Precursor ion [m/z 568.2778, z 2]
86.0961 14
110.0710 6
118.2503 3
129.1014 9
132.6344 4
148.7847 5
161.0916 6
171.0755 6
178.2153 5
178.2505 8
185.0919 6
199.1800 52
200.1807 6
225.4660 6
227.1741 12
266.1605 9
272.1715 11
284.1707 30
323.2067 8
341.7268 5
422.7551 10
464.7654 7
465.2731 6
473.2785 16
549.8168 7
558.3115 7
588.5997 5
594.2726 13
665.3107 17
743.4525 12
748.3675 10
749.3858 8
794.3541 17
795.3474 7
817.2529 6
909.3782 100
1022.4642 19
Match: LLDEASTSGDK
Chance of being right: 99%
Modifications: none
Chemical formula: C46H78N12O21
Monoisotopic mass: 1134.5404 Da
Share of listed intensity explained: 53%
Bonds covered: 5 of 10
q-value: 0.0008
Stretches of unproven order: S6-K11
Fragment annotation: 909.3782 y9 | 199.1800 a2 | 1022.4642 y10 | 665.3107 y7 | 794.3541 y8 | 86.0961 L/I immonium | 594.2726 y6 | 227.1741 b2 | 129.1014 y1-H2O

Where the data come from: Experimental condition: organism: Saccharomyces cerevisiae. Digestion of the proteins employed trypsin. The technique used to fragment the peptides was HCD.